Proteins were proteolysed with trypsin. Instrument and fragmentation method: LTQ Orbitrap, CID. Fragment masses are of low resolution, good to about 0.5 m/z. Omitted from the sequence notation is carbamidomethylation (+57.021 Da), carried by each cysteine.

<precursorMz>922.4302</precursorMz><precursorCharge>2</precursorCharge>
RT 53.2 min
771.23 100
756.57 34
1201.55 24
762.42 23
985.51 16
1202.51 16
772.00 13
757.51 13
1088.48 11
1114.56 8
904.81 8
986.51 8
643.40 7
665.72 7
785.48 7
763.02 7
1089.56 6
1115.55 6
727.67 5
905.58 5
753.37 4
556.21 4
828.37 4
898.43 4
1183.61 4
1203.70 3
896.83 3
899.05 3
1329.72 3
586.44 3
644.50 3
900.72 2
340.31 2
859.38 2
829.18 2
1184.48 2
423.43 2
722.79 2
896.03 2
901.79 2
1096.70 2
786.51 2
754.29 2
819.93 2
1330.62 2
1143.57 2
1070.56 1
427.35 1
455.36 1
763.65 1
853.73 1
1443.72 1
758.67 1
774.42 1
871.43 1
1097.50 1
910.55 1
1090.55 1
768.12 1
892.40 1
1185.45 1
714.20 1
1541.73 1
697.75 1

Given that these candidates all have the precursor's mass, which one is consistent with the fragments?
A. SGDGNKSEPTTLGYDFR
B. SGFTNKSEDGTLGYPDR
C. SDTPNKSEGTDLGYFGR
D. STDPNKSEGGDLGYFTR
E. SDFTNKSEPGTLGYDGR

Answer: D (STDPNKSEGGDLGYFTR).

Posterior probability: 99%
Fragment assignments: 423.43 is y3, 586.44 is y4, 756.57 is y6, 757.51 is y6 13C, 771.23 is y14²⁺, 828.37 is y15²⁺, 859.38 is b8, 871.43 is y7, 898.43 is b9-H2O, 985.51 is y9, 986.51 is y9 13C, 1088.48 is b11, 1089.56 is b11 13C, 1114.56 is y10, 1115.55 is y10 13C, 1201.55 is y11 or b12, 1329.72 is y12, 1330.62 is y12 13C